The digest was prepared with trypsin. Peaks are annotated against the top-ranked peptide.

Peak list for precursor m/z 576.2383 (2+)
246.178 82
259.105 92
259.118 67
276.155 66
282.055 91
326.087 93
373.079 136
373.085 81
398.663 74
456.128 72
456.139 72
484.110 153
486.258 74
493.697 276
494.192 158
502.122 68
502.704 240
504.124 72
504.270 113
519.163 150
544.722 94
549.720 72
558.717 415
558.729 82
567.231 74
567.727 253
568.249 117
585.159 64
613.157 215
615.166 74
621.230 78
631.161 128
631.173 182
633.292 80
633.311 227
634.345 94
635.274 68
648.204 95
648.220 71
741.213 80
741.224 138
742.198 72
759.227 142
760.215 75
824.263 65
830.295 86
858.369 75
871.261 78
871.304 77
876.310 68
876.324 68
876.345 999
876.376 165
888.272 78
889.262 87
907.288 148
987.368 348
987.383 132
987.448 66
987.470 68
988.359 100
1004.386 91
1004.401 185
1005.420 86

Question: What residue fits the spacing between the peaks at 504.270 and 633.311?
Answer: Here the gap is 129.041, a match for glutamate (E) with its residue mass of 129.043.

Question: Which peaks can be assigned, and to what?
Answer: {"y6": 876.345, "b7-H2O": 987.368, "y7-H2O 2+": 493.697, "precursor-NH3 2+": 567.727, "y7 2+": 502.704, "y5": 633.311, "y7": 1004.401, "b4-NH3": 631.173, "y7-NH3 2+": 494.192, "Y(ph)EE-H2O internal": 484.110, "b3": 519.163, "b5-H2O": 759.227, "Y(ph)E internal": 373.079, "y4": 504.270, "b4": 648.204, "b2-NH3": 259.105, "b6-NH3": 889.262, "y2": 246.178, "b6-H2O": 888.272, "b5-NH3": 760.215, "precursor-H2O 2+": 567.231, "y4-H2O": 486.258, "Y(ph)EE internal": 502.122}

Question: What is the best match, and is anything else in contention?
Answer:
* FQY(ph)EEEVK	firm

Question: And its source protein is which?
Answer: Crooked neck-like protein 1 (CRNKL1, Q9BZJ0), residues 478 to 485.

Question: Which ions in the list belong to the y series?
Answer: y2, y4, y5, y6 and y7.